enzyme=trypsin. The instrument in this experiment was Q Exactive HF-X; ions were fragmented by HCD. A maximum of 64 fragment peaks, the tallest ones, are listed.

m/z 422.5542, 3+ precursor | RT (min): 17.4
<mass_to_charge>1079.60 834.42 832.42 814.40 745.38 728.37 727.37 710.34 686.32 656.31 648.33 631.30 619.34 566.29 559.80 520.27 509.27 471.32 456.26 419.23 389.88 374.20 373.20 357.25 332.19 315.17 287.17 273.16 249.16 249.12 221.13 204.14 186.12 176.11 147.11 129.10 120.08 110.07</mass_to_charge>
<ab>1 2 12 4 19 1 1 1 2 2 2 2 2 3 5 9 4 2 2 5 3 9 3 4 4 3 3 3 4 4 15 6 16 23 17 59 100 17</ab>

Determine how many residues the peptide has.
Peptide length = 12 residues.

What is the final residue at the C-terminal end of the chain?
Residue: lysine (K).

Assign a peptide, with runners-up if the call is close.
FTGKSPQTSQGK - 99%

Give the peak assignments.
120.08,imm F
129.10,y1-H2O
147.11,y1
186.12,y2-H2O
204.14,y2
221.13,a2
249.12,b2
273.16,internal-GKS
287.17,internal-TGK
315.17,y3-NH3
332.19,y3
373.20,y7^2
374.20,internal-TGKS
419.23,y4
509.27,y10^2
520.27,y5
559.80,y11^2
631.30,y6-NH3
648.33,y6
727.37,y7-H2O
745.38,y7
814.40,y8-H2O
832.42,y8

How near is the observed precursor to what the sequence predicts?
The error is -0.3 ppm relative to the theoretical m/z of 422.5543.